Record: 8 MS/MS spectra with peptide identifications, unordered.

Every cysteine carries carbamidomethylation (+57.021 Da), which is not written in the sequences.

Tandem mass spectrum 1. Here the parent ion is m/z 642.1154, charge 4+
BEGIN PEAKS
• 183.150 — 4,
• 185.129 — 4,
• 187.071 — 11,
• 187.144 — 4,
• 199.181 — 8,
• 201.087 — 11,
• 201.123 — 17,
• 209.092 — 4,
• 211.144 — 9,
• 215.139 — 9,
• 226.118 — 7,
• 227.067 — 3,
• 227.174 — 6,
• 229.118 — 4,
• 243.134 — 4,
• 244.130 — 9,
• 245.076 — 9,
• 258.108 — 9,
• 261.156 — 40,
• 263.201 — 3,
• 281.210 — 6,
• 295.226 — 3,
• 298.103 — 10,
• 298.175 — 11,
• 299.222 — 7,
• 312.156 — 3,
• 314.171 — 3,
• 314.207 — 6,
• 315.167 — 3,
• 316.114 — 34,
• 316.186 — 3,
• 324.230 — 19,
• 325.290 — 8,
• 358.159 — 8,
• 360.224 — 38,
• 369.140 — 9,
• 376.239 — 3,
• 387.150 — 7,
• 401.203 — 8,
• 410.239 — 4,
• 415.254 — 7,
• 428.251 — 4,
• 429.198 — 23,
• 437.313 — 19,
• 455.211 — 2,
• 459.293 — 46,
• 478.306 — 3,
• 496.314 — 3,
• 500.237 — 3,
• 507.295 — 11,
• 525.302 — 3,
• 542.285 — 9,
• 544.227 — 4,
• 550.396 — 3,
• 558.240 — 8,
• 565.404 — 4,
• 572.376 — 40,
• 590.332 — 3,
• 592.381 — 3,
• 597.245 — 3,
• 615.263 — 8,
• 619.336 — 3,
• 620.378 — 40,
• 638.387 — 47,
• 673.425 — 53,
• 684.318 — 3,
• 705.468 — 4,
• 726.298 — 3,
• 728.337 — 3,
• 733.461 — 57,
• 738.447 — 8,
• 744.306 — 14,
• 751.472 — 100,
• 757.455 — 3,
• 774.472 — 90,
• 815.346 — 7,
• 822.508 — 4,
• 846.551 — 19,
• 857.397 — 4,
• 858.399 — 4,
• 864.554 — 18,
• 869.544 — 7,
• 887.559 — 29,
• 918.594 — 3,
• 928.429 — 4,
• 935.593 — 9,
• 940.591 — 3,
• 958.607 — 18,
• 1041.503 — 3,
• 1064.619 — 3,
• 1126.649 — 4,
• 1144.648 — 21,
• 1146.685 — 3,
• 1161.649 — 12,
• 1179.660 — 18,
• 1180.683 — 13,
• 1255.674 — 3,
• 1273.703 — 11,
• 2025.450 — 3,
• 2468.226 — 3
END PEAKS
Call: EGKPLLIIAEDIEGEALTTLVVNK
Confidence in the match: 0.99
Other contenders: none found
Peaks accounted for:
  183.150 int(PL-CO)
  185.129 int(IA)
  187.071 b2
  187.144 int(LT-CO)
  199.181 int(LL-CO)
  201.087 int(AE)
  201.123 int(DI-CO)
  211.144 int(PL)
  215.139 int(LT)
  227.067 int(ED-H2O)
  227.174 int(LL)
  229.118 int(DI)
  243.134 int(IE)
  244.130 y2-NH3
  245.076 int(ED)
  258.108 int(GEA)
  261.156 y2
  298.103 int(AED-H2O)
  298.175 int(LTT-H2O)
  314.171 int(IAE)
  314.207 int(TLV)
  315.167 b3
  316.114 int(AED)
  316.186 int(LTT)
  324.230 int(PLL)
  358.159 int(EDI)
  360.224 y3
  376.239 b7++
  387.150 int(EGEA)
  415.254 int(TTLV)
  429.198 int(IAED)
  437.313 int(PLLI)
  459.293 y4
  507.295 b5-H2O
  525.302 b5
  550.396 int(PLLII)
  572.376 y5
  590.332 b11++
  620.378 b6-H2O
  638.387 b6
  673.425 y6
  733.461 b7-H2O
  751.472 b7
  774.472 y7
  846.551 b8-H2O
  864.554 b8
  869.544 y8-H2O
  887.559 y8
  935.593 b9
  940.591 y9-H2O
  1126.649 y11-H2O
  1144.648 y11
  1161.649 b11-H2O
  1179.660 b11
  1273.703 y12

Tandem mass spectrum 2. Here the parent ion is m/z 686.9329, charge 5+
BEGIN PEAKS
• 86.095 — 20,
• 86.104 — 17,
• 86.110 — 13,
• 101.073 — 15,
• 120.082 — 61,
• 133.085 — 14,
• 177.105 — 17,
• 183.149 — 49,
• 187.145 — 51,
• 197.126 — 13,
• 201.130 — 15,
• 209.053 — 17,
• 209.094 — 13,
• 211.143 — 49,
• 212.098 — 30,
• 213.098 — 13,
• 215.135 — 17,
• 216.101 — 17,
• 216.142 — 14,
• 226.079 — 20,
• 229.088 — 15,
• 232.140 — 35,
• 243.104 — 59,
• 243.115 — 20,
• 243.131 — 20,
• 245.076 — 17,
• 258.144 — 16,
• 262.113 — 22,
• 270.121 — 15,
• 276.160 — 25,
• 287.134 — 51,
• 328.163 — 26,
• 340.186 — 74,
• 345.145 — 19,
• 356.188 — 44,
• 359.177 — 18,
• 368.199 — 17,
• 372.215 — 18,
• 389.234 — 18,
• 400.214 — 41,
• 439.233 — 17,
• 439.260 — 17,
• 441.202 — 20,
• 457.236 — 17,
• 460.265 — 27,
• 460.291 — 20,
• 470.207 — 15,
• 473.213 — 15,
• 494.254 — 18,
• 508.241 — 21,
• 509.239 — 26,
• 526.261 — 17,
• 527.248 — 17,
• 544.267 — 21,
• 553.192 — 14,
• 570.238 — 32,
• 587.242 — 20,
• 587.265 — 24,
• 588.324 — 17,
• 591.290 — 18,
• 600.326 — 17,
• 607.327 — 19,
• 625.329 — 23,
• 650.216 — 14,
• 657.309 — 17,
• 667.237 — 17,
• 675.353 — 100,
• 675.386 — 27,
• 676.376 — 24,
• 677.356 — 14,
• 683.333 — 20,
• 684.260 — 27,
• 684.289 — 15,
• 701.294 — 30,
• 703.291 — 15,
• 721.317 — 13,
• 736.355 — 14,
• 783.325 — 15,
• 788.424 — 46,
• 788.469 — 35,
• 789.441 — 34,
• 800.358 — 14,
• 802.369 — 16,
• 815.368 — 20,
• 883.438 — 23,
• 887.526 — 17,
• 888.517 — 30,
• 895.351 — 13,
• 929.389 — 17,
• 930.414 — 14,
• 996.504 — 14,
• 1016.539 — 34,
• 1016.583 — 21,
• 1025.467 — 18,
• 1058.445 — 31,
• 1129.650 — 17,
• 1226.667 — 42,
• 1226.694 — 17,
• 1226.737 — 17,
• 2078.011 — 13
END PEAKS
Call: NQLTSVGDEGGFAPNFNNNVEPLEVISQAIEK
Confidence in the match: 0.90
Other contenders: none found
Peaks accounted for:
  86.095 Imm-L/I
  120.082 Imm-F
  226.079 b2-NH3
  243.104 b2
  258.144 y2-H2O
  276.160 y2
  287.134 int(SQA)
  340.186 int(EPL)
  356.188 b3
  372.215 y3-NH3
  389.234 y3
  400.214 int(ISQA)
  439.233 b4-H2O
  457.236 b4
  460.265 y4
  473.213 int(PNFN)
  526.261 b5-H2O
  527.248 b5-NH3
  544.267 b5
  588.324 y5
  625.329 b6-H2O
  675.353 y6
  683.333 parent-H2O^5
  701.294 int(PNFNNN)
  815.368 b8
  887.526 y8
  1016.539 y9
  1058.445 b11
  1129.650 y10
  1226.694 y11

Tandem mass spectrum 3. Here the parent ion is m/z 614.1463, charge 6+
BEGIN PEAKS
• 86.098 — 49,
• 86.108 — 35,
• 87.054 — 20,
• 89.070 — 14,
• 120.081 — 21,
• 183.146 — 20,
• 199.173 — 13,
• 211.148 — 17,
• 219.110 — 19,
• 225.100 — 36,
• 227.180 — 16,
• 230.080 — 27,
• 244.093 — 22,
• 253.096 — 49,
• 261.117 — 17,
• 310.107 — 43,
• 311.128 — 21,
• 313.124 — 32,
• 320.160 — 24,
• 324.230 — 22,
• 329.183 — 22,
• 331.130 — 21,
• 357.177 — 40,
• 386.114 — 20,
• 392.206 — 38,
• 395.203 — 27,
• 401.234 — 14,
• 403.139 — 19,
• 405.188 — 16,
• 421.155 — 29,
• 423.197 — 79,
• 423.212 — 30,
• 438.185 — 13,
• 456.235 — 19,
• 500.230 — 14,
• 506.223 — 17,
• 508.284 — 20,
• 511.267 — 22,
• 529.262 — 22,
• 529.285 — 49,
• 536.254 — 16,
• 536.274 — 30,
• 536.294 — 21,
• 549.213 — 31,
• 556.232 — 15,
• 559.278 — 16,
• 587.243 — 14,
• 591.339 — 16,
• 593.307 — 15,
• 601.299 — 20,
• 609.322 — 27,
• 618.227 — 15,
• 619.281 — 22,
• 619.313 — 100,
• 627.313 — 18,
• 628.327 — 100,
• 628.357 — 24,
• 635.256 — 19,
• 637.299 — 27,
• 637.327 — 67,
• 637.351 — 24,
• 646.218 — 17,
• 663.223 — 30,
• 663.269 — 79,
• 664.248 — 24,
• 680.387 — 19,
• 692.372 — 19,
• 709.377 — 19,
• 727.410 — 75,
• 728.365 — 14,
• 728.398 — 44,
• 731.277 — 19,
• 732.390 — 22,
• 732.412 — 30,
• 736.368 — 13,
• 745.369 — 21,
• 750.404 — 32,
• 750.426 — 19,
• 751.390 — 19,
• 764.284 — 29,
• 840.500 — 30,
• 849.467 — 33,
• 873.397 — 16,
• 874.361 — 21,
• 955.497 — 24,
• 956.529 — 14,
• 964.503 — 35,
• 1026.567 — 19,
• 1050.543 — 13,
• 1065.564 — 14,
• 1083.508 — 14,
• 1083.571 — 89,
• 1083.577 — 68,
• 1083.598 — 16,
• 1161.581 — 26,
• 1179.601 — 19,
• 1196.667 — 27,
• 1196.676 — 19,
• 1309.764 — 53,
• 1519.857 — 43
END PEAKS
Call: DHGLLTIVDNTFATPYCQNPLLLGADIVVHSGTK
Confidence in the match: 0.90
Other contenders: none found
Peaks accounted for:
  86.098 Imm-L/I
  87.054 Imm-N
  120.081 Imm-F
  225.100 a2
  244.093 int(GAD)
  253.096 b2
  320.160 int(TFA)
  324.230 int(PLL)
  357.177 int(LGAD)
  392.206 y4
  395.203 a4
  403.139 int(CQN)
  405.188 b4-H2O
  421.155 int(PYC)
  423.197 b4
  508.284 a5
  511.267 y5-H2O
  536.274 b5
  549.213 int(PYCQ)
  619.313 b6-H2O
  637.327 b6
  727.410 y7
  732.412 b7-H2O
  750.404 b7
  840.500 y8
  849.467 b8
  964.503 b9
  1026.567 y10
  1065.564 y11-H2O
  1083.577 y11
  1161.581 b11-H2O
  1179.601 b11
  1196.667 y12
  1309.764 y13
  1519.857 y15

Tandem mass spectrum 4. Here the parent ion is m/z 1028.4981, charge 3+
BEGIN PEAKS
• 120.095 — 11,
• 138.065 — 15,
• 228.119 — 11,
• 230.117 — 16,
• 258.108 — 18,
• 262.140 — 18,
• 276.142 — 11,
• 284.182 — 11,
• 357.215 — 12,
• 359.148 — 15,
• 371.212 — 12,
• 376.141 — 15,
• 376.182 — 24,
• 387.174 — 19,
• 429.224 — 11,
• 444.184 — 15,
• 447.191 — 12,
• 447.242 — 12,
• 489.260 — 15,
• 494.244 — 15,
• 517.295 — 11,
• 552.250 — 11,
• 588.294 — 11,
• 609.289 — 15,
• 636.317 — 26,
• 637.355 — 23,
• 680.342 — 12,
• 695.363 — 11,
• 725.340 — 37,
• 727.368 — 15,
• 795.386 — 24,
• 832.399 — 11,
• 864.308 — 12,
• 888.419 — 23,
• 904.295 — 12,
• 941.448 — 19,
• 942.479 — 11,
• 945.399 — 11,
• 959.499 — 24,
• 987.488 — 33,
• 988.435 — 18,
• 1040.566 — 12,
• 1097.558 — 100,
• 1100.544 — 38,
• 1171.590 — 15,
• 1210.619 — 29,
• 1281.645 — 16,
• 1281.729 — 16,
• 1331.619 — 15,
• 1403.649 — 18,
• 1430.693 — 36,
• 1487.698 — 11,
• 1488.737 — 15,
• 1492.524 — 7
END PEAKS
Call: ENRLPDYVIACVGGGSNAIGVFSAFLNDK
Confidence in the match: 0.90
Other contenders: none found
Peaks accounted for:
  262.140 y2
  359.148 y3-NH3
  376.182 y3
  489.260 y4
  494.244 b8++
  725.340 b6
  888.419 b7
  941.448 y8
  987.488 b8
  1097.558 y10
  1171.590 b10
  1210.619 y11
  1331.619 b11
  1430.693 b12
  1487.698 b13

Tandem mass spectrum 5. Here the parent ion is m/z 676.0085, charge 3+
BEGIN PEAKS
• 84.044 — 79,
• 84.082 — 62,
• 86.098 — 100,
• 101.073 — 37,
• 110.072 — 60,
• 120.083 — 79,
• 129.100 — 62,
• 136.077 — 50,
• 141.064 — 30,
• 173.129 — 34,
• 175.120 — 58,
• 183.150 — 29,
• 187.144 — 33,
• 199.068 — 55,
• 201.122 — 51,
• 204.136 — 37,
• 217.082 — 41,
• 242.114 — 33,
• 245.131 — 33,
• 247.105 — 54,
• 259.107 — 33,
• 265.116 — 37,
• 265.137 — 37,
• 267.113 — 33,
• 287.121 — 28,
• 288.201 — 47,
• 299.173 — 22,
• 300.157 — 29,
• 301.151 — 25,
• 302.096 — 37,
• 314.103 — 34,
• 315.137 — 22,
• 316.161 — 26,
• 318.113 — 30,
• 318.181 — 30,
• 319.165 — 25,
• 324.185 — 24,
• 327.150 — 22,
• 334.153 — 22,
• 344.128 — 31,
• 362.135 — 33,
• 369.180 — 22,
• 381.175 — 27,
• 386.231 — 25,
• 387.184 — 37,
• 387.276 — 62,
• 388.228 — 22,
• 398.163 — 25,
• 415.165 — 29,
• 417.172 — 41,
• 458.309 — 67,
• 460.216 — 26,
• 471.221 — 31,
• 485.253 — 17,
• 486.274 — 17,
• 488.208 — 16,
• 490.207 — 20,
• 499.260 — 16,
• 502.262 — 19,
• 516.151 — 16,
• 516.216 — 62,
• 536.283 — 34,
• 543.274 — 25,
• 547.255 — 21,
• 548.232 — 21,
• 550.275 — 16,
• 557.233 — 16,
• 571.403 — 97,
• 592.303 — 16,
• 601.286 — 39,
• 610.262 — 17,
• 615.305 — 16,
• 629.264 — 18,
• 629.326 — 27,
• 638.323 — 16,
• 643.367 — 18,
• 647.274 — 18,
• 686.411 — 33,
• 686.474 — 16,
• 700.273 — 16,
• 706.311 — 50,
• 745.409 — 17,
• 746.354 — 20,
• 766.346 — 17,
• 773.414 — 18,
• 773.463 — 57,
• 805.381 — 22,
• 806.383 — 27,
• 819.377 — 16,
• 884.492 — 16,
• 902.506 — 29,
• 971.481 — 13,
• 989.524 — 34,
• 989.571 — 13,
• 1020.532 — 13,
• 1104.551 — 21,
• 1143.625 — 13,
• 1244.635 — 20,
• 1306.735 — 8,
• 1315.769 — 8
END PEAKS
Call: EYSATLVGTDSESDLAVIR
Confidence in the match: 0.99
Other contenders: none found
Peaks accounted for:
  84.044 Imm-E-H2O
  86.098 Imm-L/I
  136.077 Imm-Y
  175.120 y1
  265.116 a2
  288.201 y2
  300.157 int(DLA)
  362.135 b3-H2O
  387.276 y3
  458.309 y4
  571.403 y5
  686.411 y6
  773.463 y7
  884.492 y8-H2O
  902.506 y8
  989.524 y9
  1104.551 y10
  1244.635 y12-H2O

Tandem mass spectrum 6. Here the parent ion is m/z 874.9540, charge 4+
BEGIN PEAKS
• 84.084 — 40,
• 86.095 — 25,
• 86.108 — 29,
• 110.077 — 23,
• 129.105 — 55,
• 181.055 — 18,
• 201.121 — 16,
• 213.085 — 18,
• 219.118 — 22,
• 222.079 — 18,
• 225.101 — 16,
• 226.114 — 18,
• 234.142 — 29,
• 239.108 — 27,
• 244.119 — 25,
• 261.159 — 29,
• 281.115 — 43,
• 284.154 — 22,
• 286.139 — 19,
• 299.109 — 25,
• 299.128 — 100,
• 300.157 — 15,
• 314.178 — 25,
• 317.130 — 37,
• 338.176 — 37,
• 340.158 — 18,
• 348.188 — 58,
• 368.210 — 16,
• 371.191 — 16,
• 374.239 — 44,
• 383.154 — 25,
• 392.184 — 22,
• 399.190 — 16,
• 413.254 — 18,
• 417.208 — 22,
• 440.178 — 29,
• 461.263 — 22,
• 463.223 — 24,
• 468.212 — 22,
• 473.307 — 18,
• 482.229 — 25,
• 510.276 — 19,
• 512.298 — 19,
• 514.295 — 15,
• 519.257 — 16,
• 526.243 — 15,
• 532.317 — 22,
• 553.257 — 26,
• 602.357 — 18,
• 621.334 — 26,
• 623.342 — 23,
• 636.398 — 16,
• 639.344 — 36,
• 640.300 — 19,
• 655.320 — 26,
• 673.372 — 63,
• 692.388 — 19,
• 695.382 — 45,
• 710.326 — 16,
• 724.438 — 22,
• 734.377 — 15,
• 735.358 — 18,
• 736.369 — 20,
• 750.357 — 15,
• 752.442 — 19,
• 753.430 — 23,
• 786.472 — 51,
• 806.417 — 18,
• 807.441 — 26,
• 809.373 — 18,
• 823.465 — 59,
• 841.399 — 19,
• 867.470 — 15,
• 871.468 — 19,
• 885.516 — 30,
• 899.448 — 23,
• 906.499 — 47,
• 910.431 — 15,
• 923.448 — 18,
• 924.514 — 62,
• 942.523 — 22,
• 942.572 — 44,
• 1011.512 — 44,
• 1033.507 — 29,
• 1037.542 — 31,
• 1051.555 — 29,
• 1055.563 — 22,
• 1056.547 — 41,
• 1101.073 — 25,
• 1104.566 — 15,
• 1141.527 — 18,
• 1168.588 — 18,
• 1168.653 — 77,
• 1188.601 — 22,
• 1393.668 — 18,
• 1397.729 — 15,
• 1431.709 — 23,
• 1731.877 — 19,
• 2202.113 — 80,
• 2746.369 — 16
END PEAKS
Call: STLLSHLATMLKPDSGTISLLEHQDIYALNSK
Confidence in the match: 0.90
Other contenders: none found
Peaks accounted for:
  86.095 Imm-L/I
  234.142 y2
  348.188 y3
  392.184 int(DIY)
  461.263 y4
  463.223 int(DIYA)
  514.295 y5-H2O
  532.317 y5
  621.334 b6-H2O
  639.344 b6
  695.382 y6
  724.438 a7
  734.377 y20+++
  752.442 b7
  823.465 b8
  906.499 b9-H2O
  924.514 b9
  1037.542 b10-H2O
  1051.555 y9
  1055.563 b10
  1101.073 y20++
  1168.653 b11
  1188.601 y10

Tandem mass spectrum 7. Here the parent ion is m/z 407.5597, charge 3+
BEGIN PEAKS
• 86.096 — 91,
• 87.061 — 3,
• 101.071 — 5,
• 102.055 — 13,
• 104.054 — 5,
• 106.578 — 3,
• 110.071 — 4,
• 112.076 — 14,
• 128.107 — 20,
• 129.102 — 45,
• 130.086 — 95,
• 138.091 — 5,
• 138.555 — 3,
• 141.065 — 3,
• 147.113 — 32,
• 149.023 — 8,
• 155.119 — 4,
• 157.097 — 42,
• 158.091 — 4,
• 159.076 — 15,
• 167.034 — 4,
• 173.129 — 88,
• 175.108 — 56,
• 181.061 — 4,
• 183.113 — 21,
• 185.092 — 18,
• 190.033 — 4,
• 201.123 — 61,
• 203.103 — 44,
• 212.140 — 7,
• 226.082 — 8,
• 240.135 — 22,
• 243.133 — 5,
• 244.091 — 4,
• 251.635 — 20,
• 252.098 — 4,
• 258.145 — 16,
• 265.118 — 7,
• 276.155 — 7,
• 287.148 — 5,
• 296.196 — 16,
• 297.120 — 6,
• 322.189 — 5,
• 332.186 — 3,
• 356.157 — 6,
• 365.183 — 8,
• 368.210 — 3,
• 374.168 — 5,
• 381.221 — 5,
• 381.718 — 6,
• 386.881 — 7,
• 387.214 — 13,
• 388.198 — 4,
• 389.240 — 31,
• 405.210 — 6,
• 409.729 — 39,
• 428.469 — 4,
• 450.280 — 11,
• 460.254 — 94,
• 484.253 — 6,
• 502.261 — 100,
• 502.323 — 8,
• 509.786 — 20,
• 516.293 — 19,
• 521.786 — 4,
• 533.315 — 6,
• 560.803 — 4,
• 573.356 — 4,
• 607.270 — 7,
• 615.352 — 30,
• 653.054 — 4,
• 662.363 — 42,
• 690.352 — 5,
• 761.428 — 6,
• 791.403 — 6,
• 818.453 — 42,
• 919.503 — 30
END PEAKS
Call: TTVTGVEMVRK
Confidence in the match: 0.99
Other contenders: none found
Peaks accounted for:
  102.055 Imm-E
  104.054 Imm-M
  129.102 y1-H2O
  130.086 y1-NH3
  147.113 y1
  175.108 a2
  185.092 b2-H2O
  203.103 b2
  240.135 int(VTG-H2O)
  258.145 int(VTG)
  381.221 y6++
  387.214 int(MVR)
  409.729 y7++
  460.254 y8++
  509.786 y9++
  516.293 y4-NH3
  533.315 y4
  662.363 y5
  761.428 y6
  818.453 y7
  919.503 y8

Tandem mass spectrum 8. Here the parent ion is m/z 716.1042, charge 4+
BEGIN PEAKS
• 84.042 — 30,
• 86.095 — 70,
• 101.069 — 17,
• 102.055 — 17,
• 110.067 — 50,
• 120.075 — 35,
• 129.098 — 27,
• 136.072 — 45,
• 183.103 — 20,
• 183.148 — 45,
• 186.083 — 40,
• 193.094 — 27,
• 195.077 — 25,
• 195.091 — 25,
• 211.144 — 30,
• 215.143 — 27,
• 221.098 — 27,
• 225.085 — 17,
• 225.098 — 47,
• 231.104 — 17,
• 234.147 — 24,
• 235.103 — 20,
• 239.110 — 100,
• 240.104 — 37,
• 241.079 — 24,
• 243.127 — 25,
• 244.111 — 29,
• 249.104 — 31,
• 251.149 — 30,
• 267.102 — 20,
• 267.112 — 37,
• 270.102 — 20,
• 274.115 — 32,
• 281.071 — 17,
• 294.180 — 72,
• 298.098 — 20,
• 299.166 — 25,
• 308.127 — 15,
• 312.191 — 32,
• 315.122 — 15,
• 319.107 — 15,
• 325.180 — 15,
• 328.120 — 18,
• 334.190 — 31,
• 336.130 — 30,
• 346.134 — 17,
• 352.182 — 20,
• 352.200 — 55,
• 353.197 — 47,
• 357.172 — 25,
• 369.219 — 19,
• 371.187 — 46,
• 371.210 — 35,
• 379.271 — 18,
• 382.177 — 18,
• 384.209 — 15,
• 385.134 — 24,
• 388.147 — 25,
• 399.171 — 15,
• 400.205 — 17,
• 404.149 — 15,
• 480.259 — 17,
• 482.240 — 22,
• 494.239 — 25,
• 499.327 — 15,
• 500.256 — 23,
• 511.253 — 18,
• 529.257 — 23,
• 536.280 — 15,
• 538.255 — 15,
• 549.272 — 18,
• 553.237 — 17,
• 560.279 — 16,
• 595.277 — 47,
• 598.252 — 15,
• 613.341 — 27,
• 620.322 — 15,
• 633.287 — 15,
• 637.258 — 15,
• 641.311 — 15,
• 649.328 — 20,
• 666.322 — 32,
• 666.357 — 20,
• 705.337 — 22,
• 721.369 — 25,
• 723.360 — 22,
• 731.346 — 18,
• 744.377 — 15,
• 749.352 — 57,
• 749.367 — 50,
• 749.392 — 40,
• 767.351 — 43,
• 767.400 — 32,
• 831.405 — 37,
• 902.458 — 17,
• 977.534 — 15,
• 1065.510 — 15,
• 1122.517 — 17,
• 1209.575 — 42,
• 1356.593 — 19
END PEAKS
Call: THLQDATPLTLGQEFSGYASMLEHSK
Confidence in the match: 0.99
Other contenders: none found
Peaks accounted for:
  86.095 Imm-L/I
  102.055 Imm-E
  234.147 y2
  239.110 b2
  308.127 int(SGY)
  312.191 int(TPL)
  334.190 b3-H2O
  352.200 b3
  353.197 y3-H2O
  371.210 y3
  480.259 b4
  482.240 y4-H2O
  494.239 int(HLQD)
  500.256 y4
  595.277 b5
  613.341 y5
  666.322 b6
  744.377 y6
  749.352 b7-H2O
  831.405 y7
  902.458 y8
  1065.510 y9
  1122.517 y10
  1209.575 y11

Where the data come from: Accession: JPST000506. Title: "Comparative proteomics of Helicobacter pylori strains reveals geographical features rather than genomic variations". Protease for the digest: trypsin.